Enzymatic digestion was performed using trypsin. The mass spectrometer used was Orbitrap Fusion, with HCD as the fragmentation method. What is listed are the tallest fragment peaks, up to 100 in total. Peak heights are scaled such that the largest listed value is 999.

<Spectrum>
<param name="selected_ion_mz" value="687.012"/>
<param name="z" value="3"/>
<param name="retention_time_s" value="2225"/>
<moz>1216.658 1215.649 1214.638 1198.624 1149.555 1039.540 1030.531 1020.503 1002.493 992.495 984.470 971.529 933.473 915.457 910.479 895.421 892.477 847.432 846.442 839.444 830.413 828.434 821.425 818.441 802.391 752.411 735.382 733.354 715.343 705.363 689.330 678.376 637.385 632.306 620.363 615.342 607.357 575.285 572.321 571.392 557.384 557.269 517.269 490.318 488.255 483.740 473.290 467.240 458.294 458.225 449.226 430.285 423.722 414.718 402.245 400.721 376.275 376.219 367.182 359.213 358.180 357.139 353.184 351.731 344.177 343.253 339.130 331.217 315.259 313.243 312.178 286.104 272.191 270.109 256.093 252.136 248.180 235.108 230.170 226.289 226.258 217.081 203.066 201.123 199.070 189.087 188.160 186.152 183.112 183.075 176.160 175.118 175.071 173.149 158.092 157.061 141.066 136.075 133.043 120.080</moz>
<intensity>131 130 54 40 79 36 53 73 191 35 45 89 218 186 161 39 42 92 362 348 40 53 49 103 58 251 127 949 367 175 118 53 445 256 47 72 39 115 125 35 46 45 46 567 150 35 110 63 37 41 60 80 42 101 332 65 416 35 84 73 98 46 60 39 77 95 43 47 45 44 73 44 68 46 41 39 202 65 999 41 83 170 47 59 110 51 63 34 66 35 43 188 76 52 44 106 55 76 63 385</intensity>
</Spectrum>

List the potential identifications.
  [TMT6plex]-EESGTLSSEASDFNK[TMT6plex] [confident]

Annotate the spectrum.
- intact tag, 230.170
- b5, 733.354
- y2, 490.318
- y3, 637.385
- y1, 376.275
- F immonium, 120.080
- b5-H2O, 715.343
- b6, 846.442
- y5, 839.444
- b4, 632.306
- y4, 752.411
- b7, 933.473
- b8-H2O, 1002.493
- b7-H2O, 915.457
- y11-H2O++, 705.363
- int ES, 217.081
- y6, 910.479
- b2, 488.255
- y4-NH3, 735.382
- b3, 575.285
- int ES-H2O, 199.070
- y2-NH3, 473.290
- int SS-H2O, 157.061
- a6, 818.441
- b9, 1149.555
- int SS, 175.071
- b1, 359.213
- b8, 1020.503
- int LS-H2O, 183.112
- int LS, 201.123
- b6-H2O, 828.434
- int ES-CO, 189.087
- y5-H2O, 821.425
- int SD, 203.066
- a1, 331.217
- y3-NH3, 620.363
- b3-H2O, 557.269
- y6-H2O, 892.477